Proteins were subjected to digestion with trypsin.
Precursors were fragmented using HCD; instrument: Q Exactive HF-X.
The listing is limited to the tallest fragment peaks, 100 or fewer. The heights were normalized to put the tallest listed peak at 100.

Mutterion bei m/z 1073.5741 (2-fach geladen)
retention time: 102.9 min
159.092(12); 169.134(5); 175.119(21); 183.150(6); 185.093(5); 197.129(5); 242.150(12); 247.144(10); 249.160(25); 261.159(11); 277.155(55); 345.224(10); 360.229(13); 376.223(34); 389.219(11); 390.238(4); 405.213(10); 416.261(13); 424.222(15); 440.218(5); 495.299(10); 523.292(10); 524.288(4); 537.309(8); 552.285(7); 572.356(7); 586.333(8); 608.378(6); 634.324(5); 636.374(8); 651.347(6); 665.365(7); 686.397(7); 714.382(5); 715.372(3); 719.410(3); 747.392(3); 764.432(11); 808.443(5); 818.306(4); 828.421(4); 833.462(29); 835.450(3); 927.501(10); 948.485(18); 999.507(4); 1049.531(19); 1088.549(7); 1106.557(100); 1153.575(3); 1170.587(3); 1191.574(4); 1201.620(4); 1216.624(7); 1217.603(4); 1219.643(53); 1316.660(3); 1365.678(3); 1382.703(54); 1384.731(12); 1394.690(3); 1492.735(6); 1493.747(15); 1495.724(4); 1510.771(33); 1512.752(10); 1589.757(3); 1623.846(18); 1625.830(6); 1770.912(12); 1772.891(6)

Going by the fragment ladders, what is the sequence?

Precursor record: m/z 1073.5741 | charge 2+ | neutral mass 2145.134 Da.

Series: y; read from: C-terminus; start: water plus a proton (19.018):
y1 175.119: +156.101 = R
y3 345.224: +170.105 = perhaps A + V, or G + L/I (order unknown)
y4 416.261: +71.037 = A
y ion 572.356: +156.095 = perhaps R, or G + V (order unknown)
y ion 686.397: +114.041 = N
y ion 833.462: +147.065 = F
y ion 948.485: +115.023 = D
y ion 1049.531: +101.046 = T
y ion 1106.557: +57.026 = G
y ion 1219.643: +113.086 = L/I
y ion 1382.703: +163.060 = Y
y ion 1510.771: +128.068 = Q
y ion 1623.846: +113.075 = L/I
y ion 1770.912: +147.066 = F
What remains between the final y ion and the whole peptide (MH+)? 375.23 = unidentified residues

The b series goes from the N-terminus, and its starting value is a proton (1.007):
b2 277.155: +276.148 = perhaps L/I + Y (order unknown)
b3 376.223: +99.068 = V
b4 523.292: +147.069 = F
b5 636.374: +113.082 = L/I
b6 764.432: +128.058 = Q
b7 927.501: +163.069 = Y

Result: {276.148}VFLQYLGTDFN{156.095}A{170.105}R, incomplete where a mass is shown. L = Leu or Ile.

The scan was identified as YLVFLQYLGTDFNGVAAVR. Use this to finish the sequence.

276.148 = YL (calculated 276.147)
156.095 = GV (calculated 156.090)
170.105 = AV (calculated 170.106)
Whole peptide: calculated 2145.126 Da, measured 2145.134.

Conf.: very strong
Annotated peaks: 175.119 y1 | 242.150 internal LQ | 247.144 internal VF | 249.160 a2 | 261.159 internal FL | 277.155 b2 | 345.224 y3 | 360.229 internal LVF | 376.223 b3 | 389.219 internal FLQ | 405.213 internal LQY | 416.261 y4 | 495.299 a4 | 523.292 b4 | 552.285 internal FLQY | 572.356 y6 | 608.378 a5 | 636.374 b5 | 686.397 y7 | 764.432 b6 | 833.462 y8 | 927.501 b7 | 948.485 y9 | 1049.531 y10 | 1088.549 y11-18 | 1106.557 y11 | 1201.620 y12-18 | 1219.643 y12 | 1365.678 y13-17 | 1382.703 y13 | 1493.747 y14-17 | 1510.771 y14 | 1623.846 y15 | 1770.912 y16